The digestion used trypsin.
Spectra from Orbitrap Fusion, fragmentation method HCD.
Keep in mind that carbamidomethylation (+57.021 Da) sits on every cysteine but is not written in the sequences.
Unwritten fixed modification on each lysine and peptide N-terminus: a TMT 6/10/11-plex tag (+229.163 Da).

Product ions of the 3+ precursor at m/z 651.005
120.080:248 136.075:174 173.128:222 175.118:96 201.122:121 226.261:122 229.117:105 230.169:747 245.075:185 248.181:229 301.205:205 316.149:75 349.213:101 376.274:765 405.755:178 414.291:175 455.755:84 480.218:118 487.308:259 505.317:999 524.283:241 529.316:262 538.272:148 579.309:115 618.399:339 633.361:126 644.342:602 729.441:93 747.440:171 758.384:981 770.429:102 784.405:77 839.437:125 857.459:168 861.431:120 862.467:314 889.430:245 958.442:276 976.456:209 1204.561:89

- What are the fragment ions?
  376.274 y1; 505.317 y2; 618.399 y3; 747.440 y4; 862.467 y5; 301.205 b1; 414.291 b2; 529.316 b3; 644.342 b4; 758.384 b5; 889.430 b6; 976.456 b7; 1204.561 b9; 487.308 y2-H2O; 958.442 b7-H2O; 861.431 a6; 173.128 int. SL-CO; 201.122 int. SL; 229.117 int. ID; 245.075 int. DE; 316.149 int. SLD; 230.169 tag ion

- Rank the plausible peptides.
  AIDDNMSLDEIEK (confidence 0.99)